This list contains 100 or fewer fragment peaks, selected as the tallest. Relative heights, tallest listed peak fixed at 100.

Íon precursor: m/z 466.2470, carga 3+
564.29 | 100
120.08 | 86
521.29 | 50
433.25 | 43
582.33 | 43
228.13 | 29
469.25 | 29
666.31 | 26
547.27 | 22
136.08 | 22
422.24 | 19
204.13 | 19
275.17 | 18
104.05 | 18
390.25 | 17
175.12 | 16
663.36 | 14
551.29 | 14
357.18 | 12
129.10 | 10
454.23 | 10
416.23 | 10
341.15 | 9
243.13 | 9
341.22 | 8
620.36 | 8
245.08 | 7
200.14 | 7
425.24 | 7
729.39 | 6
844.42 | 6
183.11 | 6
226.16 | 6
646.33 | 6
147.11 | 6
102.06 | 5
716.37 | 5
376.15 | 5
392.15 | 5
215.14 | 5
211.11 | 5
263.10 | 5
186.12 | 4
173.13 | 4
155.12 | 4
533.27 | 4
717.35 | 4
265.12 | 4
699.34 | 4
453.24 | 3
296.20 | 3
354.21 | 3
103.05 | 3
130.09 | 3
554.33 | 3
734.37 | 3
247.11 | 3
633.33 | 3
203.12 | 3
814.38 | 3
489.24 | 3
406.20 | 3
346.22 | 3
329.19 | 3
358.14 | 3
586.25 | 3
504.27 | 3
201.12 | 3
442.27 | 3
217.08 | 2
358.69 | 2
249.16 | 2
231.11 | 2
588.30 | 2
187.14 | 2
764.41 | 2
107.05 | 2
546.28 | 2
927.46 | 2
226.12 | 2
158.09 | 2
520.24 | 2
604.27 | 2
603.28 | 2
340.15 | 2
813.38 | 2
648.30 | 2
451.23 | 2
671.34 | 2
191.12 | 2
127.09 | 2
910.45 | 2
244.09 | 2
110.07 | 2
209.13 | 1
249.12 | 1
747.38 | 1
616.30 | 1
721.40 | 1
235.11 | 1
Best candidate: LNLEYTVMSK[Carbamyl]R - very likely
PTMs: carbamylation on K10; Formula: C60H101N17O19S; Precursor error: +0.8 ppm; Bonds covered: 9 of 10; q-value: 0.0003; Stretches of unproven order: L1-N2
Peaks accounted for:
ion	m/z
y1 +R	175.12
y2 +K[Carbamyl]	346.22
y3 +S	433.25
y4 +M	564.29
y5 +V	663.36
y6 +T	764.41
y7 +Y	927.46
b2 +LN	228.13
b3 +L	341.22
b5 +EY	633.33
b6 +T	734.37
y1-17	158.09
y2-17	329.19
y3-17	416.23
y4-18	546.28
y4-17	547.27
y5-17	646.33
y6-17	747.38
y7-17	910.45
b2-17	211.11
b4-17	453.24
b5-17	616.30
b6-18	716.37
b6-17	717.35
a2	200.14
int NLE	357.18
int LEY	406.20
int NLEY	520.24
immonium E	102.06
immonium M	104.05
immonium Y	136.08

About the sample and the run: The specimen is from Enterobacter cloacae. Sample conditions: strain: ATCC 23355; material: cell lysate; extract: streptavidin enrichment of click-labelled proteins. The digestion used trypsin. Mass spectrometer used: Q Exactive Plus. Fragment peaks have been charge-reduced to 1+ wherever their charge could be determined.